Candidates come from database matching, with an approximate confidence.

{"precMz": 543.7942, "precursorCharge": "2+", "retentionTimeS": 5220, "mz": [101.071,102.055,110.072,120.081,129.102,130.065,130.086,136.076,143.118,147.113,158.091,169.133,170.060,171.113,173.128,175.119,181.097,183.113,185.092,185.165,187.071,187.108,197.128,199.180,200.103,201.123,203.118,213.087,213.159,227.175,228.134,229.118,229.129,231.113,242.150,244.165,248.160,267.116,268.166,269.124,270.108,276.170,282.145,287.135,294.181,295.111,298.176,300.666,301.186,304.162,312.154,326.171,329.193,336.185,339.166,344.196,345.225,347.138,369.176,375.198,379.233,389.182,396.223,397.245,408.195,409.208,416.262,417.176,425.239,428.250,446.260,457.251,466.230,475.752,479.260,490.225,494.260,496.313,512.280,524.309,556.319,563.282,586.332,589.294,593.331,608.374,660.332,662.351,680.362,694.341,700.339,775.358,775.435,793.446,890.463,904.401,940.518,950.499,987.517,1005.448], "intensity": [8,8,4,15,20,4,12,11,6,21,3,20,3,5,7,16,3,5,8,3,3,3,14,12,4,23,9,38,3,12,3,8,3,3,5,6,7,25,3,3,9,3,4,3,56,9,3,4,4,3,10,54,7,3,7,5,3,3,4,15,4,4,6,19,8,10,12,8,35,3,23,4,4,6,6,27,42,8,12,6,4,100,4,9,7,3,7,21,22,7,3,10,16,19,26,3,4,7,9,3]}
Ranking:
* VPDLVPGN[Deamidated]FK 0.99
Formula: C51H79N11O15 | Calculated monoisotopic mass: 1085.5757 Da | Precursor error: -1.7 ppm | Bonds covered: 9 of 9 | Order taken from the database: none
Assigned peaks: 147.113: y1+, 294.181: y2+, 409.208: y3+, 466.230: y4+, 563.282: y5+, 282.145: y5++, 662.351: y6+, 775.435: y7+, 890.463: y8+, 987.517: y9+, 494.260: y9++, 197.128: b2+, 312.154: b3+, 425.239: b4+, 524.309: b5+, 129.102: y1-H2O+, 130.086: y1-NH3+, 276.170: y2-H2O+, 169.133: a2+, 397.245: a4+, 496.313: a5+, 270.108: internal PGN[Deamidated], 326.171: internal PDL, 369.176: internal VPGN[Deamidated], 417.176: internal PGN[Deamidated]F, 120.081: immonium F

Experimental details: This one is from Homo sapiens. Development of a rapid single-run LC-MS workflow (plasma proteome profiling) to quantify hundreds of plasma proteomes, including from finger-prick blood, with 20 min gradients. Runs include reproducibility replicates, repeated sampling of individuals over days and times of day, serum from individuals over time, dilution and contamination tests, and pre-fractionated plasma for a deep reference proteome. The method of fragmentation was HCD.